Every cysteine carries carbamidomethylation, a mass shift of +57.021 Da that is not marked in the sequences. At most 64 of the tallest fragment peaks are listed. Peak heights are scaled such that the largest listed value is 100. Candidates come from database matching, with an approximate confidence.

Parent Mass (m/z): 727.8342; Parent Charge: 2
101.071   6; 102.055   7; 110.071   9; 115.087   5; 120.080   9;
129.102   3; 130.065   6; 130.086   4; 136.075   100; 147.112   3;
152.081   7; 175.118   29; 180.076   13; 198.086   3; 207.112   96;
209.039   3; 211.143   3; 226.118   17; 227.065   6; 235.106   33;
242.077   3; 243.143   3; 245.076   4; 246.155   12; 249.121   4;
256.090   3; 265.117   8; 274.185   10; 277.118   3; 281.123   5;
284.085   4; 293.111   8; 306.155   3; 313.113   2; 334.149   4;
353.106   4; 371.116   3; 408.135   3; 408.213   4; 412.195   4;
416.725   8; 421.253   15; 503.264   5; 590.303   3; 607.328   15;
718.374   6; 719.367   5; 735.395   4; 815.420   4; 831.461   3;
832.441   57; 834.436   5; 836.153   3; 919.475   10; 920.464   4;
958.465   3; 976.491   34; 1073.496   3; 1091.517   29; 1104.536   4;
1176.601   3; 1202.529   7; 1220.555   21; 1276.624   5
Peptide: AYEDGSPQWFVR 99%
Theoretical neutral mass: 1453.6626 Da; Share of listed intensity explained: 77%; Bonds covered: 10 of 11; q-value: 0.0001; Observed mass: 1453.654 Da; Order not shown by the fragments: A1-Y2
Annotation:
175.12 y1
274.19 y2
421.25 y3
607.33 y4
735.40 y5
832.44 y6
416.73 y6^2
919.48 y7
976.49 y8
1091.52 y9
1220.56 y10
235.11 b2
590.30 y4-NH3
815.42 y6-NH3
408.21 y6-NH3^2
1073.50 y9-H2O
207.11 a2
226.12 PQ internal
227.07 ED-H2O internal
245.08 ED internal
265.12 YE-CO internal
293.11 YE internal
408.14 YED internal
412.20 PQW internal
101.07 Imm-Q
102.06 Imm-E
120.08 Imm-F
136.08 Imm-Y

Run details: The sample originates from Nitrospira moscoviensis. Sample conditions: run type: fraction series; strain: M-1; genome: NZ_CP011801.1; material: cells; medium: NOB mineral salts medium with nitrite; setting: membrane bioreactor, steady state; extract: soluble protein fraction, high pH reversed-phase fractionated; fraction: high pH fraction 4. Proteolysis was carried out with trypsin. Recorded on Q Exactive.